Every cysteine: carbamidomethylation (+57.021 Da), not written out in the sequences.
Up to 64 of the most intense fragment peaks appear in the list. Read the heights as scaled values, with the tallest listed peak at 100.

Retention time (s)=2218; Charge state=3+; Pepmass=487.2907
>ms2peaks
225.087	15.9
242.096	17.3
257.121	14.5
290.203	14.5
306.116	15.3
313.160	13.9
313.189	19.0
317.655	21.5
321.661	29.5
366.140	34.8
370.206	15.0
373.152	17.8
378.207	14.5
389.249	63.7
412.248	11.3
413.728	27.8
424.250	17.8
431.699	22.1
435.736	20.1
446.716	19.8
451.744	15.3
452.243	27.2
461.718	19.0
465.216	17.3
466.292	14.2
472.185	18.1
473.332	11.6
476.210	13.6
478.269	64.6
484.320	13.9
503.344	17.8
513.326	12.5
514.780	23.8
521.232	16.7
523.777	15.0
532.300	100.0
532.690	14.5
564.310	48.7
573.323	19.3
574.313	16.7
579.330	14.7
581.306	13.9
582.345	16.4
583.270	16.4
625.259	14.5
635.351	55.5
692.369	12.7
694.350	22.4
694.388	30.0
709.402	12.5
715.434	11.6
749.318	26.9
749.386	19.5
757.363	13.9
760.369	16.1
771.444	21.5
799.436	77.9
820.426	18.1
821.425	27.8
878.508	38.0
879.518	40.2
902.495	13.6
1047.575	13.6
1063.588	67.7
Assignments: 532.30: y10^2+ | 573.32: y11-17^2+ | 581.31: y5 | 694.39: y6 | 878.51: y8 | 879.52: y8 13C | 1063.59: y10
Suggested sequence: LALVGQALIEHAPK [high]
Theoretical neutral mass: 1458.8558 Da; Backbone bonds with an ion: 4 of 13; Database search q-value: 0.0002; Taxon: Caulobacter vibrioides; Order not shown by the fragments: L1-V4, G5-Q6, A7-L8, E10-K14

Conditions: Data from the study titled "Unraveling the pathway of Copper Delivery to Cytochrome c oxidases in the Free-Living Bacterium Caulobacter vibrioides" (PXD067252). The origin of the sample is Caulobacter vibrioides NA1000. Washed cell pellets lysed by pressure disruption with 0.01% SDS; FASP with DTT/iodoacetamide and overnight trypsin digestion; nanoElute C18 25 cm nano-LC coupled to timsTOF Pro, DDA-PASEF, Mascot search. Enzymatic digestion was performed using trypsin. Note that the instrument was timsTOF Pro.